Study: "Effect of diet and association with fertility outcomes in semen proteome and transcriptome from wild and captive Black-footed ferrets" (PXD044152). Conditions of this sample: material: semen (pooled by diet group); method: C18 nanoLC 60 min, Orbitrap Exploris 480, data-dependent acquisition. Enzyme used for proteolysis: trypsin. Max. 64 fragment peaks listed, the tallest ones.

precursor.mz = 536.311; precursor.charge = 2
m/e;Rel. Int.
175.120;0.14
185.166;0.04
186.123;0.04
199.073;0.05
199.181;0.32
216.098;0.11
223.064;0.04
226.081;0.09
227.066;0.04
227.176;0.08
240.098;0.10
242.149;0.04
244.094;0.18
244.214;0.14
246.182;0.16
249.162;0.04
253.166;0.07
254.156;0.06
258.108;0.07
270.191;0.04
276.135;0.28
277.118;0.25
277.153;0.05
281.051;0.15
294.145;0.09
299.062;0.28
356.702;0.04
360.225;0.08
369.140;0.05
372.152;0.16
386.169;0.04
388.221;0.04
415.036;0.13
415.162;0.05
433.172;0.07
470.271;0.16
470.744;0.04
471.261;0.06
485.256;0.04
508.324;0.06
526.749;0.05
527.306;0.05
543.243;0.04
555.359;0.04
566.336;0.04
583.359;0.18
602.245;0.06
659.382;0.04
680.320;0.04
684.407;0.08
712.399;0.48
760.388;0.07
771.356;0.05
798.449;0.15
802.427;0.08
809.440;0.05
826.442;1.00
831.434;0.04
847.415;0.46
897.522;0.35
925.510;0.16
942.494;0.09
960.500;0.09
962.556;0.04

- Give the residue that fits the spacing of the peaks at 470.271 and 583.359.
  Gap 113.088: leucine or isoleucine (L/I), residue mass 113.084.

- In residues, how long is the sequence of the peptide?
  A total of 9 residues.

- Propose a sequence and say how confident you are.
  LRAEIENVK (high, 99%)

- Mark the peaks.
  y2: 246.182
b2-NH3: 253.166
b2: 270.191
b6(2+): 356.702
y3: 360.225
b4: 470.271
y4-H2O: 471.261
precursor-H2O(2+): 527.306
a5: 555.359
b5-NH3: 566.336
b5: 583.359
a6: 684.407
b6: 712.399
a7: 798.449
y7: 802.427
b7: 826.442
b8: 925.510

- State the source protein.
  Keratin, type II cytoskeletal 2 oral (LOC101694109, A0A8U0RRJ9, Mustela putorius), residues 417 to 425; it is shared, with other genes numbering 2.